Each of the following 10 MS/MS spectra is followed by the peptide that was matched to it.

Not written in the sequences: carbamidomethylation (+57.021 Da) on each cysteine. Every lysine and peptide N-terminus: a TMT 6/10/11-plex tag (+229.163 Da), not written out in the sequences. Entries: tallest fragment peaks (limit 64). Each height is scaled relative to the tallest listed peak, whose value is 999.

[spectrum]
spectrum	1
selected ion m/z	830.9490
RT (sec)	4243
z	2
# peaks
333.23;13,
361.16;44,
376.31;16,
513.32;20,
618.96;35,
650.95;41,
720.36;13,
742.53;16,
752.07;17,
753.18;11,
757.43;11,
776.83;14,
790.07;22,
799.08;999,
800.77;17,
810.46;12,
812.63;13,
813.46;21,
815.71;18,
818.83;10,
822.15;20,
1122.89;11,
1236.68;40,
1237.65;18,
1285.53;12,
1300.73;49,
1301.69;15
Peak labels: y1 376.31 | y2 513.32 | y9 1300.73 | y9++ 650.95 | b1 361.16 | a1 333.23 | precursor-H2O++ 822.15 | y9 iso1 1301.69
Possible peptides: {"MPSM[Oxidation]NIQTHK": 0.90}
Precursor error: -0.5 ppm
From protein: Neuroblast differentiation-associated protein AHNAK (AHNAK, Q09666)
Organism: Homo sapiens

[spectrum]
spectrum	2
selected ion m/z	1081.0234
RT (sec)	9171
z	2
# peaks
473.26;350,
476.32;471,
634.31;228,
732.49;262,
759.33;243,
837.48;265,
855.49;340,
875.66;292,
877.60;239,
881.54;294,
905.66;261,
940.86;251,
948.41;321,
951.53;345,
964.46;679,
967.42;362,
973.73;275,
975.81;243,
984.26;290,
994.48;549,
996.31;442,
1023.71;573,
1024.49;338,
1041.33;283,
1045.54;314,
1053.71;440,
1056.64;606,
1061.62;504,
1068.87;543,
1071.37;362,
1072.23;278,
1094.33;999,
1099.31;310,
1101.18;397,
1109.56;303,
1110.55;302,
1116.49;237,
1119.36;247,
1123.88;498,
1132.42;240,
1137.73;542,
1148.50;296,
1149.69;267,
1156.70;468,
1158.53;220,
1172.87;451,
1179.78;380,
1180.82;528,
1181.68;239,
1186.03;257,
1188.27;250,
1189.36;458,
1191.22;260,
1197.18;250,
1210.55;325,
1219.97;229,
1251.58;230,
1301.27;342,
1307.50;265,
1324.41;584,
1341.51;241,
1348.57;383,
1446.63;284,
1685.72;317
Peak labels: y4 476.32 | y9 967.42 | y10 1024.49 | y11 1210.55 | y12 1324.41 | b5 837.48 | b6 951.53 | b7 1137.73 | b9 1251.58 | b13 1685.72
Possible peptides: {"LFSMENWGGATFDVAMR": 0.90}
Precursor error: -0.6 ppm
From protein: Pyruvate carboxylase, mitochondrial (PC, P11498)
Organism: Homo sapiens

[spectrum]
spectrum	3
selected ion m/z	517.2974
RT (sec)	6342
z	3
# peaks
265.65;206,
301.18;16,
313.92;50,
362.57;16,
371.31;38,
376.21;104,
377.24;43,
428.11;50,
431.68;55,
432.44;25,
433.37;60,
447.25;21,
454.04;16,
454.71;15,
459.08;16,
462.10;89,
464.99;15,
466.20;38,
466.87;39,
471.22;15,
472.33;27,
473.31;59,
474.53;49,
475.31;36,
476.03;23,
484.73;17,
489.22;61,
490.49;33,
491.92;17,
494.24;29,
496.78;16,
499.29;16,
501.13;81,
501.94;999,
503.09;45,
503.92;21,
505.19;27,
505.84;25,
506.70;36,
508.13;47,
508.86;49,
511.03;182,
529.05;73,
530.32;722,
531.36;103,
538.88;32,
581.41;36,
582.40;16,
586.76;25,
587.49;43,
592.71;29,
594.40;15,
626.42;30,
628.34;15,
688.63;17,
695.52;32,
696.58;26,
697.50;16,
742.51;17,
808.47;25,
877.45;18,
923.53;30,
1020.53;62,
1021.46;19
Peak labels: y1 376.21 | y2 433.37 | y3 530.32 | y3++ 265.65 | y9++ 538.88 | b8 1020.53 | b8++ 511.03 | b8-H2O++ 501.94 | y3 iso1 531.36 | b8 iso1 1021.46
Possible peptides: {"M[Oxidation]PLFGASAPGK": 0.99}
Precursor error: -2.3 ppm
From protein: Protein AHNAK2 (AHNAK2, Q8IVF2)
Organism: Homo sapiens

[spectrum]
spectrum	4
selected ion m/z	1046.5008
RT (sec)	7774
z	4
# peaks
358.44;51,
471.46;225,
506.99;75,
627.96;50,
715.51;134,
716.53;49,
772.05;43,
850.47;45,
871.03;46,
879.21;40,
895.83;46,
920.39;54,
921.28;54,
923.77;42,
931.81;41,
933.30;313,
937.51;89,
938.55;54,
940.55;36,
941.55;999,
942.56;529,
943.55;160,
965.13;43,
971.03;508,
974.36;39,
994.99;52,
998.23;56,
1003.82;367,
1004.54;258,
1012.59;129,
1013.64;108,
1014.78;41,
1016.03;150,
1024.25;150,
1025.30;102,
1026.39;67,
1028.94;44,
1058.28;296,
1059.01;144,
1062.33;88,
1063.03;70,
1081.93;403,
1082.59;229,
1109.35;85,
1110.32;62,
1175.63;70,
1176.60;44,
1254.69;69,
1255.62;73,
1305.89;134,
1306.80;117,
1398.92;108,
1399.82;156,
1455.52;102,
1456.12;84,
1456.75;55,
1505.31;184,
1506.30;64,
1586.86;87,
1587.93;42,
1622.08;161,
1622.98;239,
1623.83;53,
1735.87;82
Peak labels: y4 715.51 | y6 941.55 | y6++ 471.46 | y7 1012.59 | y7++ 506.99 | y8 1175.63 | b6 850.47 | b7 937.51 | b10 1254.69 | b21++ 1305.89 | b22++ 1398.92 | b23++ 1455.52 | b26++ 1622.08 | y22-H2O++ 1456.12 | y4 iso1 716.53 | b7 iso1 938.55 | y6 iso1 942.56 | y8 iso1 1176.60
Possible peptides: {"DAGYITSPGYPQDYPSHQNCEWIVYAPEPNQK": 0.90}
Precursor error: -2.2 ppm
From protein: Neuropilin-2 (NRP2, O60462)
Organism: Homo sapiens

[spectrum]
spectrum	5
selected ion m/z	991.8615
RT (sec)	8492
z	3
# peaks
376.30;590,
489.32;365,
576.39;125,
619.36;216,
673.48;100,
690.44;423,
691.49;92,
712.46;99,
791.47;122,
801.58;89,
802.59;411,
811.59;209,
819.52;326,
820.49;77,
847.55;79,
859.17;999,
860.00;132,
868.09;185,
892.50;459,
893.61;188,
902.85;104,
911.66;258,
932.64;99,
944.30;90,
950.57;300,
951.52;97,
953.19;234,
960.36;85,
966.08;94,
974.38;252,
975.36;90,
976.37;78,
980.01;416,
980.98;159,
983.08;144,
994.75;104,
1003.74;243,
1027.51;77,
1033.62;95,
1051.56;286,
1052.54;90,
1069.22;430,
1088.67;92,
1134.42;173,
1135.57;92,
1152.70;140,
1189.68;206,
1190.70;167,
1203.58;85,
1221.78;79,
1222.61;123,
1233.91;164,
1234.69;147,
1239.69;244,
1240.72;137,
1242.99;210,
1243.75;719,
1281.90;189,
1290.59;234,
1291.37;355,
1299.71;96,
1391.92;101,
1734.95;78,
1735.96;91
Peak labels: y1 376.30 | y2 489.32 | y3 576.39 | y5 819.52 | y6 950.57 | y7 1051.56 | y8 1152.70 | y9 1239.69 | b3 619.36 | b5 791.47 | b6 892.50 | b9 1189.68 | b11 1391.92 | b13++ 811.59 | b14 1734.95 | b14++ 868.09 | b15++ 911.66 | b21++ 1242.99 | y9-H2O 1221.78 | y9-NH3 1222.61 | b13-H2O++ 802.59 | b14-H2O++ 859.17 | b16-H2O++ 953.19 | b17-H2O++ 1003.74 | b18-H2O++ 1069.22 | y4 or b4 690.44 | b10 or b22-H2O++ 1290.59 | y5 iso1 820.49 | b6 iso1 893.61 | y6 iso1 951.52 | y7 iso1 1052.54 | b9 iso1 1190.70 | y9 iso1 1240.72 | b14 iso1 1735.96
Possible peptides: {"EFIATTPSITTETISTTMENSLK": 0.99}
Precursor error: -1.4 ppm
From protein: Band 4.1-like protein 1 (EPB41L1, Q9H4G0)
Organism: Homo sapiens

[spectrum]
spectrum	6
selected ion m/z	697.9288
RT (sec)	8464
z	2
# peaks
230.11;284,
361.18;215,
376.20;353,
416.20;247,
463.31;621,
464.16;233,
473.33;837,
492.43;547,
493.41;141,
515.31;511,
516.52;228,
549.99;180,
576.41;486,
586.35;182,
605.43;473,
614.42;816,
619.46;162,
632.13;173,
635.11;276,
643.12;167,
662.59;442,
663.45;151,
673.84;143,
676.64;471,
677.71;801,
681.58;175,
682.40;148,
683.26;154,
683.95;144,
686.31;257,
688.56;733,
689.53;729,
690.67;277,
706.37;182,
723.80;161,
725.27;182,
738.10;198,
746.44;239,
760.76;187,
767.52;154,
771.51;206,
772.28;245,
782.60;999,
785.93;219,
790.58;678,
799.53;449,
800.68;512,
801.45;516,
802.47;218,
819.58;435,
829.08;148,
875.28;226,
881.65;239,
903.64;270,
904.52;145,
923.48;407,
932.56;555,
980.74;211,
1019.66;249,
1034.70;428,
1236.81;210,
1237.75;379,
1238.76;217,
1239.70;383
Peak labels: y1 376.20 | y2 463.31 | y3 576.41 | y4 689.53 | y5 790.58 | y6 903.64 | y7 1034.70 | b1 361.18 | b2 492.43 | b3 605.43 | b4 706.37 | b5 819.58 | b6 932.56 | b7 1019.66 | y2 iso1 464.16 | b2 iso1 493.41 | y4 iso1 690.67 | y6 iso1 904.52
Possible peptides: {"MMLTLISK": 0.99}
Precursor error: -0.9 ppm
From protein: Sperm-associated antigen 1 (SPAG1, Q07617)
Organism: Homo sapiens

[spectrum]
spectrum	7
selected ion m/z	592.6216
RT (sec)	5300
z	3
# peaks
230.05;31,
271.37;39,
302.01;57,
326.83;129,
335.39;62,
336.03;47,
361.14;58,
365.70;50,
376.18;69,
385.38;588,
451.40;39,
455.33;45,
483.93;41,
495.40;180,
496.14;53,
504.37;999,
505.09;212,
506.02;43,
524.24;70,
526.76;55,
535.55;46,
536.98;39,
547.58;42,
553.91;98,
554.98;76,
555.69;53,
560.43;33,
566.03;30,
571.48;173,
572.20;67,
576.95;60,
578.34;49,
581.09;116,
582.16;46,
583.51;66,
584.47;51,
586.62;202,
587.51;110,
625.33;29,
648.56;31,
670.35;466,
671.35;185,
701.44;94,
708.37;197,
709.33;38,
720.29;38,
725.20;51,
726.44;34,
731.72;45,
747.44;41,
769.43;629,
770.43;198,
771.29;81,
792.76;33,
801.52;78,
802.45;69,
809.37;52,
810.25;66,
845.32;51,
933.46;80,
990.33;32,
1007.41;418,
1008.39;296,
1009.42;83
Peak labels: y2 361.14 | y6 809.37 | y8 1007.41 | y8++ 504.37 | y9++ 553.91 | b3 455.33 | b5 670.35 | b6 769.43 | b6++ 385.38 | b12++ 708.37 | y8-H2O++ 495.40 | precursor-H2O+++ 586.62 | b5 iso1 671.35 | b6 iso1 770.43 | y8 iso1 1008.39
Possible peptides: {"APGSQVPTCCAGWR": 0.90}
Precursor error: -0.9 ppm
From protein: Scavenger receptor class F member 2 (SCARF2, Q96GP6)
Organism: Homo sapiens

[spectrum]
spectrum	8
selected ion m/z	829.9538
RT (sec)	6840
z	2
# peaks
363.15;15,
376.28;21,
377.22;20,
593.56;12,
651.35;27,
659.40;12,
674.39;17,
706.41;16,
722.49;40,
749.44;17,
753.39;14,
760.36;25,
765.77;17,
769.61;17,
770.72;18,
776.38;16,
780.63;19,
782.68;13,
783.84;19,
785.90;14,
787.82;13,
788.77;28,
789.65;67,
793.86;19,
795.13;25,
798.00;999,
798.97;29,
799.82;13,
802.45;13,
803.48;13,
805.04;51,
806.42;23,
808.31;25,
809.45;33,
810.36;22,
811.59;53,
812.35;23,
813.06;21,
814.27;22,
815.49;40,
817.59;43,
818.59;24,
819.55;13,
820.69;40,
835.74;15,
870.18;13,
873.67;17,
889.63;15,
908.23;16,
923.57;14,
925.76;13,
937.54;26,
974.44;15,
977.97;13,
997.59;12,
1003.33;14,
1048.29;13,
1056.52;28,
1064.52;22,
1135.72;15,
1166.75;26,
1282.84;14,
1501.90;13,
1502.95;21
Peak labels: y1 376.28 | y4 651.35 | y5 722.49 | y8 1064.52 | b6 937.54 | y6-H2O 817.59 | b5-H2O 806.42
Possible peptides: {"FM[Oxidation]ATQIASGMK": 0.90}
Precursor error: -0.4 ppm
From protein: Discoidin domain-containing receptor 2 (DDR2, Q16832)
Organism: Homo sapiens

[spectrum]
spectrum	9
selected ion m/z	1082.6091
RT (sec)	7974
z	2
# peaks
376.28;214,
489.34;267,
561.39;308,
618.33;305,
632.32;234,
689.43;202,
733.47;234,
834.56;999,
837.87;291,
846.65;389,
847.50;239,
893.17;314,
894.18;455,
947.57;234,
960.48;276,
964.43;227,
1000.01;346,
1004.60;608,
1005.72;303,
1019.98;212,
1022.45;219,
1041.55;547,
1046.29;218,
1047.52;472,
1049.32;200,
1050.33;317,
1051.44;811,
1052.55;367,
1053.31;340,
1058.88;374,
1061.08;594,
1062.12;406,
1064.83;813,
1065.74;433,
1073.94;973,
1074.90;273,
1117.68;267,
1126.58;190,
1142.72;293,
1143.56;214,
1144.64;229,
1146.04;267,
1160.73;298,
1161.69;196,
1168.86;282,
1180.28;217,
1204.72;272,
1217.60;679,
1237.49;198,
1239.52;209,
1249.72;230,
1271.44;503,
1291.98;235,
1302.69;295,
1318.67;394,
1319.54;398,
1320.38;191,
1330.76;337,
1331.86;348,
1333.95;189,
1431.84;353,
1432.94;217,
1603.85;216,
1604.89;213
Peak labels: y1 376.28 | y2 489.34 | y3 618.33 | y5 834.56 | y6 947.57 | y7 1004.60 | y8 1117.68 | y9 1204.72 | y10 1318.67 | y11 1431.84 | y13 1603.85 | b3 561.39 | b4 632.32 | b5 733.47 | b6 846.65 | b7 960.48 | b8 1047.52 | b9 1160.73 | b10 1217.60 | b11 1330.76 | b9-H2O 1142.72 | precursor-H2O++ 1073.94 | b6 iso1 847.50 | y7 iso1 1005.72 | b9-H2O iso1 1143.56 | b9 iso1 1161.69 | b11 iso1 1331.86 | y11 iso1 1432.94 | y13 iso1 1604.89
Possible peptides: {"TTEATLNSLGISEELK": 0.99}
Precursor error: -0.2 ppm
From protein: Tyrosine-protein kinase receptor UFO (AXL, P30530)
Organism: Homo sapiens

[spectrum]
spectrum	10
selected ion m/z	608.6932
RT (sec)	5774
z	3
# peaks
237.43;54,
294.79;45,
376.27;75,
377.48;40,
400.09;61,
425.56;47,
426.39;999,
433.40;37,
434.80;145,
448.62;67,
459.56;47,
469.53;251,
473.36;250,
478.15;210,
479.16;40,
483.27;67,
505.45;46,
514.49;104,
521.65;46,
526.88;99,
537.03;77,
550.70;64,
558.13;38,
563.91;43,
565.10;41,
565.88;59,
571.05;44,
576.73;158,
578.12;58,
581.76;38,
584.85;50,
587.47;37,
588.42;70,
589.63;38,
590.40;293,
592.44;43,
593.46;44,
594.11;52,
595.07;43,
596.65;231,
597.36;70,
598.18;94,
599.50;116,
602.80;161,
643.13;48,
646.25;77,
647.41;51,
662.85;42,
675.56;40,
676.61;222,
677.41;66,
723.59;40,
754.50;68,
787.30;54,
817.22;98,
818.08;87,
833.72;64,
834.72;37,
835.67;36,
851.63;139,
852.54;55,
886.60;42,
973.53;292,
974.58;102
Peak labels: y1 376.27 | y2 473.36 | y5 754.50 | y6 851.63 | y6++ 426.39 | b8 886.60 | b9 973.53 | b13++ 676.61 | b8-H2O++ 434.80 | b10-H2O++ 526.88 | precursor-H2O+++ 602.80 | y6 iso1 852.54 | b9 iso1 974.58
Possible peptides: {"GSPSVAASSPPAIPK": 0.99}
Precursor error: +1.1 ppm
From protein: Zinc finger protein 592 (ZNF592, Q92610)
Organism: Homo sapiens

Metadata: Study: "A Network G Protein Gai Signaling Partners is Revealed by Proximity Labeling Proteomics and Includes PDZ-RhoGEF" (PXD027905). The sample was prepared from Homo sapiens. The sample was digested using trypsin. The instrument was Orbitrap Fusion, and the fragmentation method was CID. Fragments were measured at unit resolution, so match them within 0.5 m/z.